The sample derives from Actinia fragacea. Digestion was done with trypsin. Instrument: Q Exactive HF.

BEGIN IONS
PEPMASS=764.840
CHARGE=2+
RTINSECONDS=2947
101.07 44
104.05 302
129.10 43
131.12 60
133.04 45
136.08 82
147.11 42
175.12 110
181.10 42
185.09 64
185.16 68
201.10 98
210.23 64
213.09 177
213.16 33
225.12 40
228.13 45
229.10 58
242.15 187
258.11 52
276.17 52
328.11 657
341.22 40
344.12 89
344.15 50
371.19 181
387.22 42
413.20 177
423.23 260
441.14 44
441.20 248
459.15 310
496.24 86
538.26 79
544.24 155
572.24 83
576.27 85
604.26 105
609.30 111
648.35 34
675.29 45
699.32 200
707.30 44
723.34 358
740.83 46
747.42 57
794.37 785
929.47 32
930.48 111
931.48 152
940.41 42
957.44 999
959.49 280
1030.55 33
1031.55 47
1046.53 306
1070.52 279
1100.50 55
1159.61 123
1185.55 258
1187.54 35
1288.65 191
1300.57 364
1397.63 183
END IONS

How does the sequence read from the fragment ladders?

The precursor at m/z 764.840, charge 2+, has a neutral mass of 1527.665 Da.

The y ions, taken from the C-terminus, build up from water plus a proton (19.018):
y1 175.12: +156.10 = R
y2 276.17: +101.05 = T
y3 423.23: +147.06 = F
y4 538.26: +115.03 = D
y5 609.30: +71.04 = A
y6 723.34: +114.04 = N
y7 794.37: +71.03 = A
y8 957.44: +163.07 = Y
y9 1070.52: +113.08 = L/I
y10 1185.55: +115.03 = D
y11 1300.57: +115.02 = D
y12 1397.63: +97.06 = P
How far from the last y ion to MH+? 131.04 = M

Take a proton (1.007) as the start and read the b series from the N-terminus:
b2 229.10: +228.09 = a gap, perhaps D + L/I, or E + V, or M + P, or N + N
b3 344.12: +115.02 = D
b4 459.15: +115.03 = D
b5 572.24: +113.09 = L/I

It matches MPDDLYANADFTR, which is 1527.666 Da by calculation. Caveat: nothing in these steps tells L from I.

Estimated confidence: 0.99
Peak assignments:
104.05 → immonium M
136.08 → immonium Y
175.12 → y1
185.09 → internal PD-CO
201.10 → a2
213.09 → internal PD
229.10 → b2
276.17 → y2
328.11 → internal PDD
344.12 → b3
423.23 → y3
441.14 → b4-H2O
441.20 → internal PDDL
459.15 → b4
538.26 → y4
544.24 → a5
572.24 → b5
604.26 → internal PDDLY
609.30 → y5
675.29 → internal PDDLYA
699.32 → y12++
723.34 → y6
794.37 → y7
940.41 → y8-NH3
957.44 → y8
1070.52 → y9
1185.55 → y10
1300.57 → y11
1397.63 → y12